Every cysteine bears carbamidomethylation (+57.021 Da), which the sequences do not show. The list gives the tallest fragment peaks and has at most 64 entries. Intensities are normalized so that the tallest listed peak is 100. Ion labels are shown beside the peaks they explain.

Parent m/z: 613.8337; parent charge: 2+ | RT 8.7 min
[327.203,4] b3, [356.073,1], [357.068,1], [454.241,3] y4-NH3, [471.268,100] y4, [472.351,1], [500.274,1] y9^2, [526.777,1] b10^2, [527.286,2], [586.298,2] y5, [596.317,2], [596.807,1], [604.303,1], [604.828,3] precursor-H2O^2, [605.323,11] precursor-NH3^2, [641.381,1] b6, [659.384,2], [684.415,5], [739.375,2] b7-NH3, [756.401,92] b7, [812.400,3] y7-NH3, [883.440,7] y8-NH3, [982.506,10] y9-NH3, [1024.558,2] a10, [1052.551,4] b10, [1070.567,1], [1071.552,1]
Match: NIVASRDPQAR (confidence 0.99)
Modified residues: none | Molecular formula: C50H87N19O17 | Mass error: +0.1 ppm | Intensity explained: 92% | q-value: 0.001 | Source protein: Sigma 54 modulation protein (MXAN_0457, Q1DF46) | Location: 68-78 | Organism: Myxococcus xanthus | Measured neutral mass: 1225.653 Da | Order not shown by the fragments: N1-I2, A4-R6, P8-A10

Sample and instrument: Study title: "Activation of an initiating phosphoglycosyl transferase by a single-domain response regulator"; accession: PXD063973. This one is from Myxococcus xanthus DK 1622. Sample details: strain: DK1622 background; material: cells. For digestion, trypsin was used. The mass spectrometer used was Orbitrap Exploris 480, with HCD as the fragmentation method.